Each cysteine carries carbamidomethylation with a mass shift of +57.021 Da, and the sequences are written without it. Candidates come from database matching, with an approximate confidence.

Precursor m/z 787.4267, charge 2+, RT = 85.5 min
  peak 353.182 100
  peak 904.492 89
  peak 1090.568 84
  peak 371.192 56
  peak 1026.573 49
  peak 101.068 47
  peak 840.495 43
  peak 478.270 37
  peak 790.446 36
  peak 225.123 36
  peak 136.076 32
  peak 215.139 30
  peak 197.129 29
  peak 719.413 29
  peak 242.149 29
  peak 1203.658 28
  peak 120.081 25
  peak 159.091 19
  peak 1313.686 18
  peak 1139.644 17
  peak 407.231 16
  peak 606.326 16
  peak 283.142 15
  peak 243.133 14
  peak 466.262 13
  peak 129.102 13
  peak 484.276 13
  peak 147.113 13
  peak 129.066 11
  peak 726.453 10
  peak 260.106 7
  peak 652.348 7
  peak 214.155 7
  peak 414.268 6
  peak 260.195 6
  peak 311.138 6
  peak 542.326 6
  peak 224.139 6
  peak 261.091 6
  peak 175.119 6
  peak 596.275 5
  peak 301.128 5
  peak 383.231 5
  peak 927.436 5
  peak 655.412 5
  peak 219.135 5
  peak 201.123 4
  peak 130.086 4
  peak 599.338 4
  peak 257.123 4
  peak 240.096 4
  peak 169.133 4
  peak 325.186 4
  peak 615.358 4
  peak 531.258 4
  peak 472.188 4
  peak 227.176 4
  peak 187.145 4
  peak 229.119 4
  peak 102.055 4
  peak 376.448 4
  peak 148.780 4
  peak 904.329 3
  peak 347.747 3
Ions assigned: 147.113 is y1 +K, 260.195 is y2 +I, 407.231 is y3 +M(ox), 478.270 is y4 +A, 606.326 is y5 +Q, 719.413 is y6 +L, 790.446 is y7 +A, 904.492 is y8 +N, 1090.568 is y9 +W, 1203.658 is y10 +L, 243.133 is b2 +EL, 371.192 is b3 +Q, 484.276 is b4 +L, 129.102 is y1-H2O, 130.086 is y1-NH3, 414.268 is y4-CH4SO, 542.326 is y5-CH4SO, 655.412 is y6-CH4SO, 726.453 is y7-CH4SO, 840.495 is y8-CH4SO, 1026.573 is y9-CH4SO, 225.123 is b2-H2O, 353.182 is b3-H2O, 466.262 is b4-H2O, 652.348 is b5-H2O, 102.055 is a1, 215.139 is a2, 214.155 is int LQ-CO, 242.149 is int LQ, 301.128 is int WN, 159.091 is imm(W)
Ranking:
#1 ELQLWNALQAM(ox)IK	near certain
Formula: C71H116N18O20S | Error: +3.5 ppm | Share of listed intensity explained: 73% | Protein's organism: Drosophila melanogaster | Residues whose order the peaks leave open: E1-L2

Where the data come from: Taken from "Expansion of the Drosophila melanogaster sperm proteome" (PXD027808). Sample: Drosophila melanogaster. Cleaved with trypsin. The peptides were measured on Q Exactive.